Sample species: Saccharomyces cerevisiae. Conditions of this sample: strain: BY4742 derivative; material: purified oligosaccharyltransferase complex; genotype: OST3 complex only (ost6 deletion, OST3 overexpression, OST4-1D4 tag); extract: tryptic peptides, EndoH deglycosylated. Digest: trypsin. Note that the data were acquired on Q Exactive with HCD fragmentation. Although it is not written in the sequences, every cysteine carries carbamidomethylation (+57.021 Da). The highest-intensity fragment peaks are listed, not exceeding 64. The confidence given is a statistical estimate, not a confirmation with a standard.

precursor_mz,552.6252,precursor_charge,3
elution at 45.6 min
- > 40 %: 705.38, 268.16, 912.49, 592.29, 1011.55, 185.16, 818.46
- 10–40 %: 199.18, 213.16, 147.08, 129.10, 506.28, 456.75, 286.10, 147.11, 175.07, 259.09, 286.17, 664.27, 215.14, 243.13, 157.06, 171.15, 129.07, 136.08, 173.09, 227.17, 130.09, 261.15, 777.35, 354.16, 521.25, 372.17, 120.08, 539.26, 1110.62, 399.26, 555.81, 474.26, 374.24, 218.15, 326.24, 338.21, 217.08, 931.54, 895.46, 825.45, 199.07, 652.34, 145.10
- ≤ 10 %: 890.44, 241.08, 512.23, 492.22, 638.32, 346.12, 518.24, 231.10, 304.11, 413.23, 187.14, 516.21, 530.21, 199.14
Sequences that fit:
#1 SSEELVVSSNHLLNK (firm, 99%)
Mods: none; Theoretical neutral mass: 1654.8526 Da; Explained intensity: 44%; Bonds covered: 9 of 14; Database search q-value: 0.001; Protein: Dolichyl-diphosphooligosaccharide--protein glycosyltransferase subunit WBP1 (WBP1, P33767); Position in protein: 147-161; Order not fixed by the main ion series: E4-L5, S9-L12
Peak identities: [(147.11, "y1"), (261.15, "y2"), (374.24, "y3"), (825.45, "y7"), (413.23, "y7++"), (912.49, "y8"), (456.75, "y8++"), (1011.55, "y9"), (506.28, "y9++"), (1110.62, "y10"), (555.81, "y10++"), (175.07, "b2"), (304.11, "b3"), (129.10, "y1-H2O"), (130.09, "y1-NH3"), (895.46, "y8-NH3"), (157.06, "b2-H2O"), (286.10, "b3-H2O"), (147.08, "a2"), (268.16, "internal-VVS-H2O"), (286.17, "internal-VVS"), (346.12, "internal-SEE"), (354.16, "internal-EEL-H2O"), (372.17, "internal-EEL"), (399.26, "internal-LVVS")]